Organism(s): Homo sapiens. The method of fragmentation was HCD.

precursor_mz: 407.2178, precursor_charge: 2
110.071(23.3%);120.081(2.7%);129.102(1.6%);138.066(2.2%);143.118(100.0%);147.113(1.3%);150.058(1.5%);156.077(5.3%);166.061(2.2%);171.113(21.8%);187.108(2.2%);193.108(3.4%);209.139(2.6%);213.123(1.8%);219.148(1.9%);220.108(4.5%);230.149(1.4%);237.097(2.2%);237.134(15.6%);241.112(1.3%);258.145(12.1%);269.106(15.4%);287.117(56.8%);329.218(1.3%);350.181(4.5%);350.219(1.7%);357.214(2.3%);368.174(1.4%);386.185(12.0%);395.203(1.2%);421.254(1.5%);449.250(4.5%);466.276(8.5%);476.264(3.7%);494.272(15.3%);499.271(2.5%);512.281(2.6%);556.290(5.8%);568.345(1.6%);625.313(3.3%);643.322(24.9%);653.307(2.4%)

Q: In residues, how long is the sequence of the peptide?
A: 8 amino acid residues.

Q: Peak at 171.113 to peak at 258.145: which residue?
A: For a gap of 87.032, the match is serine (S), with residue mass 87.032.

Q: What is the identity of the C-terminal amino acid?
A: Methionine, i.e. M.

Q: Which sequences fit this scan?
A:
- AVSGIVHM: very high

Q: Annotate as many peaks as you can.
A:
ion	m/z
immonium H	110.071
a2	143.118
y1	150.058
b2	171.113
internal VS	187.108
internal VH-CO	209.139
a3	230.149
internal VH	237.134
b3	258.145
y2-H2O	269.106
y2	287.117
internal IVH	350.219
internal VSGI	357.214
y3-H2O	368.174
y3	386.185
y4	499.271
y5	556.290
y6-H2O	625.313
y6	643.322

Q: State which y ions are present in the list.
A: y1, y2, y3, y4, y5 and y6.

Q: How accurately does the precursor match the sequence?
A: Theoretical m/z 407.2180; mass error -0.5 ppm.